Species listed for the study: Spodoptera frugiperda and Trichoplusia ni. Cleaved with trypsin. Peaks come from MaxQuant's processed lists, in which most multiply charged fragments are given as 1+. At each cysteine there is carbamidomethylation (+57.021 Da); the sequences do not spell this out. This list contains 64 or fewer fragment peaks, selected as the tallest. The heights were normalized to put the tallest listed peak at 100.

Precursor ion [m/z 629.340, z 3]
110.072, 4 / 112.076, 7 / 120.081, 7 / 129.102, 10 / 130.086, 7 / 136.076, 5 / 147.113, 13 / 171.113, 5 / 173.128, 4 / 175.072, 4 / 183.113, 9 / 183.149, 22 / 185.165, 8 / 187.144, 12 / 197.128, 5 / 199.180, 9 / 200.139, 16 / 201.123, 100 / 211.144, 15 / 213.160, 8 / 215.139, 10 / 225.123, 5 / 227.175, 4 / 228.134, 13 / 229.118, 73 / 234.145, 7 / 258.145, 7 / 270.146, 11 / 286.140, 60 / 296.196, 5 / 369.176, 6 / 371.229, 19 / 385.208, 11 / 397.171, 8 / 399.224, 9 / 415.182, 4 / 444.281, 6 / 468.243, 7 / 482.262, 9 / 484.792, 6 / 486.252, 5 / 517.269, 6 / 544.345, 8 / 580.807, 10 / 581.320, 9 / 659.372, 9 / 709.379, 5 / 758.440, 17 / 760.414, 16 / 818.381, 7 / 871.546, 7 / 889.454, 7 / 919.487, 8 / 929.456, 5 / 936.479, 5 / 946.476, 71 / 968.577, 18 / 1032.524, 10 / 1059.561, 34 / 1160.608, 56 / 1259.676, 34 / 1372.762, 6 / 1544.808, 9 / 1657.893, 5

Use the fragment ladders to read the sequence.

The precursor m/z of 629.340 at charge 3+ translates to a neutral mass of 1884.998 Da.

From a start of water plus a proton (19.018), the y ions read from the C-terminal end:
y1 147.113: +128.095 = K
y2 234.145: +87.032 = S
y4 444.281: +210.136 = a gap consistent with L/I + P
y6 760.414: +316.133 = a gap consistent with C(+57.02) + R
y7 889.454: +129.040 = E
y8 946.476: +57.022 = G
y9 1059.561: +113.085 = L/I
y10 1160.608: +101.047 = T
y11 1259.676: +99.068 = V
y12 1372.762: +113.086 = L/I
y14 1544.808: +172.046 = a gap consistent with D + G
y15 1657.893: +113.085 = L/I
From the final y ion to the whole peptide (MH+): 228.11 = a gap consistent with D + L/I, or E + V, or M + P

b ladder from the N-terminus, baseline proton = 1.007:
b2 229.118: +228.111 = a gap consistent with D + L/I, or E + V, or M + P
b4 399.224: +170.106 = a gap consistent with A + V, or G + L/I

Given the precursor mass, the b ion at 399.224 and the y ion at 1544.808 break bonds that are 57.02 apart: G
Given the precursor mass, the b ion at 399.224 and the y ion at 1372.762 break bonds that are 115.03 apart: D

These singly charged ions give only part of the sequence: [228.111]LGDLVTLGE[316.133][210.136]SK. Leu and Ile weigh the same, so both are written L.

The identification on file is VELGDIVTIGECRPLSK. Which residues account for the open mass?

228.111 = VE (calculated 228.111)
316.133 = C(cam)R (calculated 316.132)
210.136 = PL (calculated 210.137)
The peptide's calculated mass is 1884.998 Da.

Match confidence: confident
Explained peaks:
147.113: y1
234.145: y2
444.281: y4
760.414: y6
889.454: y7
946.476: y8
1059.561: y9
1160.608: y10
580.807: y10(2+)
1259.676: y11
1372.762: y12
1544.808: y14
1657.893: y15
229.118: b2
399.224: b4
129.102: y1-18
130.086: y1-17
929.456: y8-17
201.123: a2
371.229: a4
171.113: int LG
183.149: int PL-28
185.165: int IV-28
187.144: int TI-28
197.128: int TI-18
211.144: int PL
213.160: int IV
215.139: int TI
286.140: int LGD
385.208: int GDIV
415.182: int ELGD